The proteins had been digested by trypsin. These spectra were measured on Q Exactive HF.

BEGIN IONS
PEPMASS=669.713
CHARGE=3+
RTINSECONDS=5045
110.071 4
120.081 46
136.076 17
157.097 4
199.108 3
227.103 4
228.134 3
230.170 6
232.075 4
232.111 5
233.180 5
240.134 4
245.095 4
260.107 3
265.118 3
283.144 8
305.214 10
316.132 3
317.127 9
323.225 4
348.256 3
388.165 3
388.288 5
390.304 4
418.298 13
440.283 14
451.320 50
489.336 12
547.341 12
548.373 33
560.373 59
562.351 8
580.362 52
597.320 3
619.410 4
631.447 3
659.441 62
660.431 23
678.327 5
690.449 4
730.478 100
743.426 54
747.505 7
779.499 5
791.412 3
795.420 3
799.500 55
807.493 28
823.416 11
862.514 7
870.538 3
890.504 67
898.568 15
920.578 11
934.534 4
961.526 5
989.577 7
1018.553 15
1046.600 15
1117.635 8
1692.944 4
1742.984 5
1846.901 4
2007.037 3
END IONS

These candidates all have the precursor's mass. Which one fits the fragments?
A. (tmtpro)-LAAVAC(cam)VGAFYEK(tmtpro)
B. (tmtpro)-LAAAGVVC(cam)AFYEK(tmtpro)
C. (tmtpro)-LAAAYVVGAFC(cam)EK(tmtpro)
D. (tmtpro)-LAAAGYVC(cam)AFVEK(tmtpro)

(tmtpro)-LAAVAC(cam)VGAFYEK(tmtpro), candidate A.

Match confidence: 99%
What each peak is:
b5 730.478
b6 890.504
b4 659.441
b3 560.373
y3 743.426
y2 580.362
y1 451.320
immonium F 120.081
immonium Y 136.076
y6 1018.553
b8 1046.600
b1 418.298
b2 489.336
cleaved tag 305.214
C(cam)VG internal 317.127
b9 1117.635
y2-H2O 562.351
b7 989.577
a6 862.514
C(cam)V-CO internal 232.111
y5 961.526
VG internal 157.097
AC(cam) internal 232.075
a1 390.304
y12++ 795.420
C(cam)V internal 260.107
AC(cam)VG internal 388.165
a4 631.447
VGA internal 228.134